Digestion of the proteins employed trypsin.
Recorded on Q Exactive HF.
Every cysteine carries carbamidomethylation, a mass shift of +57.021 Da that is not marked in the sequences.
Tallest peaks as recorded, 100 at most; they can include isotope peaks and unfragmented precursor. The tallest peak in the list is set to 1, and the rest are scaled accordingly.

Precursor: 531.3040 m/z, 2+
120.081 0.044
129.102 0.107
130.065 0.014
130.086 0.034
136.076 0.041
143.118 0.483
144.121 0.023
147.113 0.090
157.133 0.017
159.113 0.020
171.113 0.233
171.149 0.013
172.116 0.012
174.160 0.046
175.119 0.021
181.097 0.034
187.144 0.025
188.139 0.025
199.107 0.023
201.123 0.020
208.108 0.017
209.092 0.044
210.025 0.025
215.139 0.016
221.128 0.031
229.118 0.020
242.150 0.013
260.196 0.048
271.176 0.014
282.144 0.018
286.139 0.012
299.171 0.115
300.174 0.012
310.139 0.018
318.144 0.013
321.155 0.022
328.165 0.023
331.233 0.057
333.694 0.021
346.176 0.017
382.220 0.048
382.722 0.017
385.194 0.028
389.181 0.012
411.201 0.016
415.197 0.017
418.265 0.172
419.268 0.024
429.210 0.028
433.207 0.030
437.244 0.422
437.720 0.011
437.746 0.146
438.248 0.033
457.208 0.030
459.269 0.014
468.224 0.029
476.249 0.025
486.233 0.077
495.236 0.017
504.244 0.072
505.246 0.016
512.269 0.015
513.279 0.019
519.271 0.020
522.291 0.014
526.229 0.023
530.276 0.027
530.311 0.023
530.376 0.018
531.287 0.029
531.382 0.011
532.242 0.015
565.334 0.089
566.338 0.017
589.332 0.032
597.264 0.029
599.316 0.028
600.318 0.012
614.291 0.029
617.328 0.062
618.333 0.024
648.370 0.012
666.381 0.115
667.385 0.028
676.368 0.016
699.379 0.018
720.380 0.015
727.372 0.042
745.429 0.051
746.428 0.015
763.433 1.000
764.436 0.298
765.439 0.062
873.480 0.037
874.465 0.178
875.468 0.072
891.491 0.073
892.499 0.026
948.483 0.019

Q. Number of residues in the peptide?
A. The peptide is 10 residues long.

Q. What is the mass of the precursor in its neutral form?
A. 1060.593 Da, where the mass equals 2 times (m/z − 1.00728).

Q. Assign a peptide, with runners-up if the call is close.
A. GIQPTFSALK (almost certain, 99%)

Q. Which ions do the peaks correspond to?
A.
mz,ion
120.081,imm. F
129.102,y1-H2O
130.086,y1-NH3
143.118,a2
144.121,a2 isotope
147.113,y1
171.113,b2
172.116,b2 isotope
181.097,int PT-H2O
199.107,int PT
242.150,int IQ
260.196,y2
271.176,a3
282.144,b3-NH3
299.171,b3
300.174,b3 isotope
328.165,int PTF-H2O
331.233,y3
333.694,y6++
346.176,int PTF
382.220,y7++
382.722,y7++ isotope
418.265,y4
419.268,y4 isotope
433.207,int PTFS
437.244,y8-H2O++
437.746,y8-H2O++ isotope
438.248,y8-H2O++ 2nd isotope
504.244,int PTFSA
505.246,int PTFSA isotope
565.334,y5
566.338,y5 isotope
617.328,int PTFSAL
618.333,int PTFSAL isotope
648.370,y6-H2O
666.381,y6
667.385,y6 isotope
745.429,y7-H2O
746.428,y7-H2O isotope
763.433,y7
764.436,y7 isotope
765.439,y7 2nd isotope
873.480,y8-H2O
874.465,y8-NH3
875.468,y8-NH3 isotope
891.491,y8
892.499,y8 isotope

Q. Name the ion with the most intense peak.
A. Ion y7 is the peak at m/z 763.433: the last 7 residues (PTFSALK), charge 1+.

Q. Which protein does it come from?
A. Fatty acid synthase subunit alpha (FAS2, P43098), residues 388 to 397; the same sequence is also encoded elsewhere (other genes: 1).

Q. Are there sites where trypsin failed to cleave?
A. No missed sites.

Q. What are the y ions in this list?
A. y1, y2, y3, y4, y5, y6, y7 and y8.